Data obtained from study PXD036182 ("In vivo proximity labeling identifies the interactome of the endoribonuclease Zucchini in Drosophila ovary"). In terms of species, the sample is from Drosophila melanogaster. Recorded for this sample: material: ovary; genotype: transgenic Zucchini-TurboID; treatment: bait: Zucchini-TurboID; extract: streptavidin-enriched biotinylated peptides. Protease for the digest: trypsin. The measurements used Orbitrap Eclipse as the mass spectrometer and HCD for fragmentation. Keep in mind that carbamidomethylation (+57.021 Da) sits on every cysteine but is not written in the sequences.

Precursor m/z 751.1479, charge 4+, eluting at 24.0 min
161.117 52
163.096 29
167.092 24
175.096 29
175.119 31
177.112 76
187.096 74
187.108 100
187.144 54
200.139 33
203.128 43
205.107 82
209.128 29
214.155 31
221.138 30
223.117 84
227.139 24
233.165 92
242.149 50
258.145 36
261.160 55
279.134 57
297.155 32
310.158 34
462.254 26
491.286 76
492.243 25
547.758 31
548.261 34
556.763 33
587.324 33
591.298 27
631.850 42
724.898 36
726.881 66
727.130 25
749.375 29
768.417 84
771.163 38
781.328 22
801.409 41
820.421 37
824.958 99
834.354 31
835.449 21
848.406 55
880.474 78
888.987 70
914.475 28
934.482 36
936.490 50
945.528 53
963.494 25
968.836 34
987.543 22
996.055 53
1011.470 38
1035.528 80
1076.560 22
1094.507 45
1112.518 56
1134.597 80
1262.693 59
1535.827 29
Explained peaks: 462.254 -> y4, 591.298 -> y5, 934.482 -> y8, 1035.528 -> y9, 1134.597 -> y10, 1262.693 -> y11, 631.850 -> y11++, 724.898 -> y13++, 1535.827 -> y14, 768.417 -> y14++, 824.958 -> y15++, 888.987 -> y16++, 945.528 -> y17++, 996.055 -> y18++, 914.475 -> y25+++, 963.494 -> y26+++, 261.160 -> b2, 848.406 -> b8, 1011.470 -> b9, 1112.518 -> b10, 556.763 -> b10++, 258.145 -> y2-H2O, 223.117 -> y4-NH3++, 880.474 -> y16-NH3++, 987.543 -> y18-NH3++, 1094.507 -> b10-H2O, 547.758 -> b10-H2O++, 233.165 -> a2, 187.108 -> int(SV), 200.139 -> int(AK), 214.155 -> int(LQ-CO), 242.149 -> int(LQ), 548.261 -> b10-H2O++ 13C
Peptide candidates:
* IFAKGNCGYTLQLSSVKVTNTKESVEK | confident
Theoretical neutral mass: 3000.5590 Da | Mass error: +1.2 ppm | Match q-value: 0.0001 | Order not fixed by the main ion series: A3-G8, S15-V16, N20-K22, S24-K27